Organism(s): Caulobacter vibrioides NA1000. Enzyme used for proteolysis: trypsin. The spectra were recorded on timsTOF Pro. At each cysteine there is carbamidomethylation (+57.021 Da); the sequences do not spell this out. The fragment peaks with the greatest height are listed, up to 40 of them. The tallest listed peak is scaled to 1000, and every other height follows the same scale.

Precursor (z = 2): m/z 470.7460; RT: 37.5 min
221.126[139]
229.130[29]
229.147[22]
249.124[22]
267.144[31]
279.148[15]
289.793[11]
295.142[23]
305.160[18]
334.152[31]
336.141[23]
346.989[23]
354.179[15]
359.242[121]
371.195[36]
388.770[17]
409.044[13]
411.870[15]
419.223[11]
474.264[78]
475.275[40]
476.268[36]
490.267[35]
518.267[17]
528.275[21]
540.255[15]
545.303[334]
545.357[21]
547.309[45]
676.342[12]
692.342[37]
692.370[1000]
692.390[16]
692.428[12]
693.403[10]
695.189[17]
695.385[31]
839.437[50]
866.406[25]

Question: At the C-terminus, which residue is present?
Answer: Arginine, R.

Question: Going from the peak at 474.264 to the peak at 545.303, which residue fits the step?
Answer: The gap amounts to 71.039; the matching residue is alanine (A) at residue mass 71.037.

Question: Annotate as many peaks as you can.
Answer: 692.37 y6 | 545.30 y5 | 221.13 a2 | 359.24 y3 | 474.26 y4 | 839.44 y7 | 229.13 y2-NH3 | 295.14 int FF | 249.12 b2 | 528.28 y5-NH3

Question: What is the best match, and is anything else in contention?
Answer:
  TFFADLAR, probability 0.99

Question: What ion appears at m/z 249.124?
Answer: It is b2 at m/z 249.124: the first 2 residues (TF), charge 1+.

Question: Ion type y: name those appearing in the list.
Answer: y3, y4, y5, y6 and y7.

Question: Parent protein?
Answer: Transcription antitermination protein NusB (nusB, B8H535), residues 57 to 64.

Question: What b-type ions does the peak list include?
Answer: b2.